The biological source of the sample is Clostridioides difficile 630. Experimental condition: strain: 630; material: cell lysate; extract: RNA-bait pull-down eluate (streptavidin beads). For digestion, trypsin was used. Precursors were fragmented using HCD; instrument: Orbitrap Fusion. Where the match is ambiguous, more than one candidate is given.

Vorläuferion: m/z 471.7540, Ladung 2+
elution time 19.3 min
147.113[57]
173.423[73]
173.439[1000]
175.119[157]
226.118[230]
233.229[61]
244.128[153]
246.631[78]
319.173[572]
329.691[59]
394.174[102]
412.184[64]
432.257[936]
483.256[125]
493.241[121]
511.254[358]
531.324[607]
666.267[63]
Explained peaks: y4+ at 432.257, y5+ at 531.324, y3+ at 319.173, b5+ at 511.254, y1+ at 175.119, int. DK at 244.128, a5+ at 483.256, b5-H2O+ at 493.241, b4-H2O+ at 394.174, b4+ at 412.184
Shortlist:
  (pyro)-QGDKVIGSR | almost certain, 99%
Mods: cyclisation to pyroglutamate on the N-terminus
Elemental formula: C39H67N13O14
Precursor mass error: +0.4 ppm
Explained intensity: 66%
Bonds covered: 4 of 8
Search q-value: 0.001
Taxon: Clostridioides difficile
Observed mass: 941.493 Da